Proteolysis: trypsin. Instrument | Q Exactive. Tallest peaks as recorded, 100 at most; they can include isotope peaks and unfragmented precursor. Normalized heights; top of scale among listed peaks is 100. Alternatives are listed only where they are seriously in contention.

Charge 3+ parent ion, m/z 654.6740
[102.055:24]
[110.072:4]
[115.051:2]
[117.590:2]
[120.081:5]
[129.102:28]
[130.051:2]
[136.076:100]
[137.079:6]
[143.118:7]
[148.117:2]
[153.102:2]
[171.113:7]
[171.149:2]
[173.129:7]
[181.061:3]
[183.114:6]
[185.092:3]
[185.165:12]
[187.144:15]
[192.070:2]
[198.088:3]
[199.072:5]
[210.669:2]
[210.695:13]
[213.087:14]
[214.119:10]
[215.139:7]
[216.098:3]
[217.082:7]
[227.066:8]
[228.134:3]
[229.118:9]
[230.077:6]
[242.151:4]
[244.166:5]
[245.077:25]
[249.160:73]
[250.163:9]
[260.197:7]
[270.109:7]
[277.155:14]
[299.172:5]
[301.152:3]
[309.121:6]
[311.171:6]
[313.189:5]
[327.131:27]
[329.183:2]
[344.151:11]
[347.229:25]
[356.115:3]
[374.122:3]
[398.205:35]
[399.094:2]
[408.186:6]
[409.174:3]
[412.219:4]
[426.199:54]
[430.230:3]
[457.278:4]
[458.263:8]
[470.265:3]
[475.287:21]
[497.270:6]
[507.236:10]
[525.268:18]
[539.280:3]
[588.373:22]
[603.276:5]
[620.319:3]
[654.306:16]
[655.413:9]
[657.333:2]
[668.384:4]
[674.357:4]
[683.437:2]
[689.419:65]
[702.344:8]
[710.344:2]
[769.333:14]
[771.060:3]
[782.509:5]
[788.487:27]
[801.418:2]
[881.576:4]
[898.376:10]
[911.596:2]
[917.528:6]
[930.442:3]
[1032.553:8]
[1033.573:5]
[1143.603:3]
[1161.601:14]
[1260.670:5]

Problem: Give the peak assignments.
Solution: 260.20: y2+ | 347.23: y3+ | 475.29: y4+ | 588.37: y5+ | 689.42: y6+ | 788.49: y7+ | 917.53: y8+ | 1032.55: y9+ | 1161.60: y10+ | 1260.67: y11+ | 277.16: b2+ | 603.28: b6+ | 702.34: b7+ | 801.42: b8+ | 129.10: y1-H2O+ | 457.28: y4-H2O+ | 458.26: y4-NH3+ | 249.16: a2+ | 115.05: int GG | 185.09: int PN[Deamidated]-CO | 187.14: int TL-CO | 198.09: int QS-H2O | 213.09: int PN[Deamidated] | 214.12: int GGV | 215.14: int TL | 216.10: int QS | 217.08: int ED-CO | 227.07: int ED-H2O | 229.12: int VE | 230.08: int N[Deamidated]GG | 242.15: int LQ | 245.08: int ED | 270.11: int PN[Deamidated]G | 311.17: int LQS-H2O | 313.19: int GGVV | 327.13: int PN[Deamidated]GG | 329.18: int LQS | 374.12: int EDE | 426.20: int PN[Deamidated]GGV | 430.23: int TLQS | 525.27: int PN[Deamidated]GGVV | 102.06: Imm-E | 136.08: Imm-Y | 137.08: Imm-Y iso1 | 250.16: a2+ iso1

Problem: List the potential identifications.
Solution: {"LYPN[Deamidated]GGVVEDEVTLQSIK": "95%"}

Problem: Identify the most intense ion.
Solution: m/z 136.076 is labelled Imm-Y, which refers to the immonium ion of tyrosine.

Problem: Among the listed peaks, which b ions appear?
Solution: b2, b6, b7 and b8.